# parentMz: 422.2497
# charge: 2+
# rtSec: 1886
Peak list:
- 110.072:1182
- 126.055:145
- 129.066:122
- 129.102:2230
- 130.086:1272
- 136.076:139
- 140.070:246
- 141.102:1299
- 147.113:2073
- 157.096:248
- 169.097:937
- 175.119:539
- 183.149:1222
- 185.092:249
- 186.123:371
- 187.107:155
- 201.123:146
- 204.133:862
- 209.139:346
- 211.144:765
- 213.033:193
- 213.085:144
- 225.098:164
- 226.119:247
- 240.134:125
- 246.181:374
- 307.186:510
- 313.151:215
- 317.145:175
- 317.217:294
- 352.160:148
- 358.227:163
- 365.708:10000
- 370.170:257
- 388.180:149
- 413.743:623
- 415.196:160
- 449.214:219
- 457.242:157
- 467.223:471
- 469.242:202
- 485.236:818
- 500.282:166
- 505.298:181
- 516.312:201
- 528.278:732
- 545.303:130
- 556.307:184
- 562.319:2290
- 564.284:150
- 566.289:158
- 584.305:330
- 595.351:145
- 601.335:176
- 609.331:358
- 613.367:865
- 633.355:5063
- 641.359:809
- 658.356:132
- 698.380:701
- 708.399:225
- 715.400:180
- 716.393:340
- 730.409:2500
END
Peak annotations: y(1) = 147.11 | y(2) = 246.18 | y(3) = 317.22 | y(5) = 505.30 | y(6) = 562.32 | y(7) = 633.36 | y(8) = 730.41 | y(8)++ = 365.71 | b(2) = 211.14 | y(1)-H2O = 129.10 | y(1)-NH3 = 130.09 | y(4)-NH3++ = 201.12 | a(2) = 183.15 | internal AG = 129.07 | internal PA-CO = 141.10 | internal PA = 169.10 | internal PAG = 226.12 | internal PAGS = 313.15 | internal AGST = 317.15 | internal PAGSTA = 485.24
Peptide call: LPAGSTAVK [0.99]
Elemental formula: C37H66N10O12 | Precursor mass error: -1.6 ppm | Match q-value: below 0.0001 | Protein: Integrin alpha-8 (Itga8, A2ARA8) | Residues: 987-995 | Protein's organism: Mus musculus | Residues the ladder does not order: S5-T6

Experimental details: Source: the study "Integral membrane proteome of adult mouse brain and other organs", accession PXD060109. Sample: Mus musculus. Sample details: genotype: wild type; material: lung; extract: integral membrane fraction (carbonate-extracted); time: adult. Protease: trypsin.